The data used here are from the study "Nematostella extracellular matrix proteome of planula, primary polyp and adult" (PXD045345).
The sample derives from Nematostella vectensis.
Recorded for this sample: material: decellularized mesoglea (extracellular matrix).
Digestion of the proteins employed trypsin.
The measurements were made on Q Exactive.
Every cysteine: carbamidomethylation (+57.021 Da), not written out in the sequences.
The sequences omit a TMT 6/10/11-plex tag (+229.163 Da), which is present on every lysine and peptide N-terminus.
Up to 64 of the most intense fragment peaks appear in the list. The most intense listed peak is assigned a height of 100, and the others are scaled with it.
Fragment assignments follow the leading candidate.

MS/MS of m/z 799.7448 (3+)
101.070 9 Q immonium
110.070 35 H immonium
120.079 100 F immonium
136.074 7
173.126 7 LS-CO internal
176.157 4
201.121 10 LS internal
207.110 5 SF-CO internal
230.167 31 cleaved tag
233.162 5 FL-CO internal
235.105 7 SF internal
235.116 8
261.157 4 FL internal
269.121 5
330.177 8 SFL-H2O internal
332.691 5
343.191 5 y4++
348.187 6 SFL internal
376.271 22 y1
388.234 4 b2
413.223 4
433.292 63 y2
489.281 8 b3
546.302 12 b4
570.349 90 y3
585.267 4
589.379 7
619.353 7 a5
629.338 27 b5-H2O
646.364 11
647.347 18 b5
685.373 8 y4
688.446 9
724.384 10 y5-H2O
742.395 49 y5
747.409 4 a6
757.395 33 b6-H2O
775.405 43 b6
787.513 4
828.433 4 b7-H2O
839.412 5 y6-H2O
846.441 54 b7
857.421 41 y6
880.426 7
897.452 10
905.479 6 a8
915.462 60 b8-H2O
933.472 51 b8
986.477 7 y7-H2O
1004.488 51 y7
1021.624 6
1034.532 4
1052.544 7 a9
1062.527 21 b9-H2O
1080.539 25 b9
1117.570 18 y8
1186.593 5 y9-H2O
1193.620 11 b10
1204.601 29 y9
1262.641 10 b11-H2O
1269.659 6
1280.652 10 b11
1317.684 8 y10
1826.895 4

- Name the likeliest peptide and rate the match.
  - GTTGTQASFLSLFDGDHGK [90%]

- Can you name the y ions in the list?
  y1, y2, y3, y4, y5, y6, y7, y8, y9 and y10.

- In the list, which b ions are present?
  b2, b3, b4, b5, b6, b7, b8, b9, b10 and b11.

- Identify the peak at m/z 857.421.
  The ion at m/z 857.421 is y6, corresponding to the last 6 residues (DGDHGK), charge 1+.

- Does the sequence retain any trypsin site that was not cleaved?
  There are none.